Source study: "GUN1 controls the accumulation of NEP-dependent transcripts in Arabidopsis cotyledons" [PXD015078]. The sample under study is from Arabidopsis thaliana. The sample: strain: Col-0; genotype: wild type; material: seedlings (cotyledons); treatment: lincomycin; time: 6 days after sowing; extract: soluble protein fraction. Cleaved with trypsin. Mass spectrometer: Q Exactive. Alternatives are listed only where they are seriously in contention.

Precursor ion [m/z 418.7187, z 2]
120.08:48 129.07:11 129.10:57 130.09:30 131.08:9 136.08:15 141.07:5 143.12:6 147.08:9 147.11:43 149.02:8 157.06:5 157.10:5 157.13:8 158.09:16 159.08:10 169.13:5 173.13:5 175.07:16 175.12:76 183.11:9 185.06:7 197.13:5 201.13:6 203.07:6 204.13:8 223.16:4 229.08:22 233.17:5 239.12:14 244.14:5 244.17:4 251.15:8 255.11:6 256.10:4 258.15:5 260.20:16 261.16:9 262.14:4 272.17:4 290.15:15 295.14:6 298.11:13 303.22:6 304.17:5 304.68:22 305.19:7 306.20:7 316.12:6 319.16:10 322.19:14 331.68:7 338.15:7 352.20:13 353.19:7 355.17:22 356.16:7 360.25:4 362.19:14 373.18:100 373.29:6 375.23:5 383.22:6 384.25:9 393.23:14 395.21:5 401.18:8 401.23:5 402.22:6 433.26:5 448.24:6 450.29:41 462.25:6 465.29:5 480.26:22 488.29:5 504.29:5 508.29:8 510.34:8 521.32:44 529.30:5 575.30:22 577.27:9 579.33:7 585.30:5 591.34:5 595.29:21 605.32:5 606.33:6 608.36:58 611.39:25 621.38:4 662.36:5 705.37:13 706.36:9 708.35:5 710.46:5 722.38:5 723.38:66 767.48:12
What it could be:
1. (ac)-ADSAFRK, probability 99%
Elemental formula: C36H57N11O12
Share of listed intensity explained: 38%
Annotated peaks: 120.08 = Imm-F; 129.10 = y1-H2O; 130.09 = y1-NH3; 147.11 = y1; 229.08 = b2; 261.16 = y4²⁺; 298.11 = b3-H2O; 303.22 = y2; 304.68 = y5²⁺; 353.19 = y6-H2O²⁺; 362.19 = y6²⁺; 433.26 = y3-NH3; 450.29 = y3; 462.25 = int. SAFR; 521.32 = y4; 608.36 = y5; 705.37 = y6-H2O; 706.36 = y6-NH3; 723.38 = y6